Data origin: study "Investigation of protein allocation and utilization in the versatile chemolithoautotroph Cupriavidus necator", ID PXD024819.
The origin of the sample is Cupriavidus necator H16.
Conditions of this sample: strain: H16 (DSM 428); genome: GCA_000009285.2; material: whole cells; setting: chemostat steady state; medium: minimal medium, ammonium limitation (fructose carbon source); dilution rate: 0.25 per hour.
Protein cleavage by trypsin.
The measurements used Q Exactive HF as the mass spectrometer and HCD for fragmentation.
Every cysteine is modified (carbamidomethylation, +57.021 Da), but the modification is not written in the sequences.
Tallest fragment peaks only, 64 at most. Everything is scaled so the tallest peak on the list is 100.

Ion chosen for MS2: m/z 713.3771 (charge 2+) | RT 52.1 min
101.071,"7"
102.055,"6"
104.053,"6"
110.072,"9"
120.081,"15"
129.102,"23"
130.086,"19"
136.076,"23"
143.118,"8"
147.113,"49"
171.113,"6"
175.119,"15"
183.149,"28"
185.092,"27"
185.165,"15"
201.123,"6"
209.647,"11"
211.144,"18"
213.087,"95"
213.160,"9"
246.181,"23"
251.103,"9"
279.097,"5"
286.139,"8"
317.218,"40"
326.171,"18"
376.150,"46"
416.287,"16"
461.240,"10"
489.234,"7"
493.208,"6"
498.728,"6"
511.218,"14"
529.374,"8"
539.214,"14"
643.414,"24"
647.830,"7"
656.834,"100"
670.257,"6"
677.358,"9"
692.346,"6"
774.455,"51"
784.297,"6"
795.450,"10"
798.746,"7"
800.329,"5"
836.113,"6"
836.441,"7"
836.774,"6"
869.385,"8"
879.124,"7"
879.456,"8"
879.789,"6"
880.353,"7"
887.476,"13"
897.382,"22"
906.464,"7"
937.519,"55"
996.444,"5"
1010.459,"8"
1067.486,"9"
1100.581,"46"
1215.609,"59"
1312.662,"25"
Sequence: IPDYYMNLVAVK, probability 99%
Mods: none; Theoretical neutral mass: 1424.7374 Da; Precursor mass error: +1.6 ppm; Explained intensity: 82%; Protein: Lipoprotein (H16_B2232, Q0JZ10); Protein's organism: Cupriavidus necator
Fragment ions:
656.834 y11²⁺
213.087 int PD
1215.609 y10
937.519 y8
774.455 y7
147.113 y1
1100.581 y9
376.150 int PDY
317.218 y3
183.149 a2
185.092 int PD-CO
1312.662 y11
643.414 y6
136.076 Y immonium
246.181 y2
129.102 y1-H2O
897.382 b7
130.086 y1-NH3
326.171 b3
211.144 b2
416.287 y4
185.165 int LV-CO
539.214 int PDYY
461.240 a4
251.103 int DY-CO
213.160 int LV
869.385 a7
143.118 int VA-CO
529.374 y5
1010.459 b8
647.830 y11-H2O²⁺
489.234 b4
880.353 b7-NH3
104.053 M immonium
784.297 int PDYYMN
171.113 int VA
670.257 int PDYYM
279.097 int DY